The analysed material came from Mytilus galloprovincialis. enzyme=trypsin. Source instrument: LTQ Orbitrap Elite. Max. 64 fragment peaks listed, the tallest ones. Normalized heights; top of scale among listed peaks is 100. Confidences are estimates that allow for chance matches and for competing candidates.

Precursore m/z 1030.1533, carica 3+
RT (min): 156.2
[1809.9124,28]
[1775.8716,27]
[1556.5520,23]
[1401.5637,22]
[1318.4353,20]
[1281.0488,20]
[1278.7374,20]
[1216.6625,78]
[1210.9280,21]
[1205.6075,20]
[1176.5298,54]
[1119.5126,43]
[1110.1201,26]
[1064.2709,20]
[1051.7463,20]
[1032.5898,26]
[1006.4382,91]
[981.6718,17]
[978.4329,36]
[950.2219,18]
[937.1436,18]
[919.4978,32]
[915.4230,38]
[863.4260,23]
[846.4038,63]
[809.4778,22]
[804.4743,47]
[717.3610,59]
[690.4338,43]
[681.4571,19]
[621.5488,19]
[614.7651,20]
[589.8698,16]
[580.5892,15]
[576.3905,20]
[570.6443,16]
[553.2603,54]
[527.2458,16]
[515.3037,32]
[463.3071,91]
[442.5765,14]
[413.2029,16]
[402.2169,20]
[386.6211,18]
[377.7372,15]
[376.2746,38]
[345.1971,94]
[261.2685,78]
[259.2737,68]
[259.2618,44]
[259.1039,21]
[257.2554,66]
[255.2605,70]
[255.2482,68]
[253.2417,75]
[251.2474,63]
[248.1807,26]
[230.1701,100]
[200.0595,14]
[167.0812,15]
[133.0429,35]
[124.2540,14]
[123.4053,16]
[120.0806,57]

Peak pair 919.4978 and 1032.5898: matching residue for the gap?
It works out to 113.0920, which fits leucine or isoleucine (L/I) (residue mass 113.0841).

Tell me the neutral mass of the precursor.
3087.438 Da, found by subtracting 1.00728 from the m/z and multiplying the difference by 3.

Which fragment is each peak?
376.2746,y1 +K[+229.1629]
463.3071,y2 +S
576.3905,y3 +L
690.4338,y4 +N
804.4743,y5 +N
919.4978,y6 +D
1032.5898,y7 +L
1216.6625,y9 +PS
915.4230,y23(3+)
345.1971,b1 +[+229.1629]-N[+0.9840]
402.2169,b2 +G
515.3037,b3 +I
717.3610,b5 +SD
846.4038,b6 +E
1006.4382,b7 +C[+57.0215]
1119.5126,b8 +L
1176.5298,b9 +G
978.4329,a7
259.1039,int(SGN)
413.2029,int(PSLD)
527.2458,int(PSLDN)
120.0806,immonium F
133.0429,immonium C(cam)
230.1701,cleaved tag

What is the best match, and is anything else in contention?
[+229.1629]-N[+0.9840]GISDEC[+57.0215]LGFC[+57.0215]SGNMPSLDNNLSK[+229.1629]
Confidence: 99%